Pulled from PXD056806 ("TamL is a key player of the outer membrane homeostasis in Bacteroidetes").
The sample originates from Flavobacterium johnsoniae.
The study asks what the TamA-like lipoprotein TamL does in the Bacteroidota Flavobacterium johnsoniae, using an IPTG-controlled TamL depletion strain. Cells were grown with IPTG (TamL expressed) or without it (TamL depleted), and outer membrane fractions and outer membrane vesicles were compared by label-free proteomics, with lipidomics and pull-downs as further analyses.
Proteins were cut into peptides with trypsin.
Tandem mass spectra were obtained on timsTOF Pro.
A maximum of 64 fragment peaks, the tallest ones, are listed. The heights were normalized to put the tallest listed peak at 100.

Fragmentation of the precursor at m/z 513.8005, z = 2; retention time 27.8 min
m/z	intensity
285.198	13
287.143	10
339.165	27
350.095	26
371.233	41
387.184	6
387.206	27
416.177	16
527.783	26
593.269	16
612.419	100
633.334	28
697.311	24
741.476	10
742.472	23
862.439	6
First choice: DGLEPIVRK (0.90)
Chemical formula: C45H79N13O14; Error: -0.5 ppm; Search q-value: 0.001; Source protein: Bifunctional purine biosynthesis protein PurH (purH, A0A1M5GMY3); Position in protein: 27-35; Organism: Flavobacterium johnsoniae; Observed mass: 1025.586 Da; Residues the ladder does not order: D1-L3, P5-K9
Assignments:
285.198	13	unknown
287.143	10	unknown
339.165	27	unknown
350.095	26	unknown
371.233	41	y6++
387.184	6	unknown
387.206	27	unknown
416.177	16	unknown
527.783	26	unknown
593.269	16	unknown
612.419	100	y5
633.334	28	unknown
697.311	24	unknown
741.476	10	y6
742.472	23	unknown
862.439	6	unknown